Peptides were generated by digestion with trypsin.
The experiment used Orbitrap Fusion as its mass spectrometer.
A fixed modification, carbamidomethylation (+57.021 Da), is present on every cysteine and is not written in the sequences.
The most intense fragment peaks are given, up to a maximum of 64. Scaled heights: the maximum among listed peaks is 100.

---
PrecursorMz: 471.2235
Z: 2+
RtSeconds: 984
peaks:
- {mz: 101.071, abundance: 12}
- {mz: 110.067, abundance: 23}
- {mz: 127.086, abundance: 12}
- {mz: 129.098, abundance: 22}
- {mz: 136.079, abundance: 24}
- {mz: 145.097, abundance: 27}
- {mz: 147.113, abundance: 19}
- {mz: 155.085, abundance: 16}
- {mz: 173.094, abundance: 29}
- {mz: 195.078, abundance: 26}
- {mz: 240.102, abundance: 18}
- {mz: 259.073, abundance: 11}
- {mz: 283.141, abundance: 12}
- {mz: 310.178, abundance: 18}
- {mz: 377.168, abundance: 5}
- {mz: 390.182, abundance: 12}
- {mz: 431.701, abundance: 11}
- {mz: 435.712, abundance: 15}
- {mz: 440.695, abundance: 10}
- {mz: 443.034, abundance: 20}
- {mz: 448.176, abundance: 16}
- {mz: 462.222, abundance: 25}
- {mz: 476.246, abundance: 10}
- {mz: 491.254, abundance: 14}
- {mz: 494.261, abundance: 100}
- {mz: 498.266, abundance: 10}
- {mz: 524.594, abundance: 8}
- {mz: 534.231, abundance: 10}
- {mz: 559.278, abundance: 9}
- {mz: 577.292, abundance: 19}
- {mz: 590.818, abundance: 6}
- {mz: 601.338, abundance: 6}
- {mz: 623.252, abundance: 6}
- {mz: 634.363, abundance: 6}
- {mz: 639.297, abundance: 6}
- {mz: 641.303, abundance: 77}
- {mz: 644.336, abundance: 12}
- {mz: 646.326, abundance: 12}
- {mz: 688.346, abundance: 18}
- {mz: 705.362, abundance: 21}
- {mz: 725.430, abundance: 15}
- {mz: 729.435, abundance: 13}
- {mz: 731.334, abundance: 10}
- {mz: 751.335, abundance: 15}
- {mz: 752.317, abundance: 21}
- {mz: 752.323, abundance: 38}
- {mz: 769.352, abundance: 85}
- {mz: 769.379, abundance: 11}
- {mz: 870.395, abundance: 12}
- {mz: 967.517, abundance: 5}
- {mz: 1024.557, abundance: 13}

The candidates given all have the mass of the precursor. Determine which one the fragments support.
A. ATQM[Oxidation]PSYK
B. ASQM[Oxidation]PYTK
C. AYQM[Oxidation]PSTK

ATQM[Oxidation]PSYK, candidate A. Matched b and y ions: 8 for A, 3 for B and 3 for C.

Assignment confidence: 0.99
Fragment matches:
y1+ 147.113
y2+ 310.178
y4+ 494.261
y5+ 641.303
y6+ 769.352
y7+ 870.395
y7++ 435.712
b2+ 173.094
y4-H2O+ 476.246
y6-CH4SO+ 705.362
y6-H2O+ 751.335
y6-NH3+ 752.323
b3-H2O+ 283.141
b7-CH4SO+ 731.334
a2+ 145.097
precursor-H2O++ 462.222
imm Q 101.071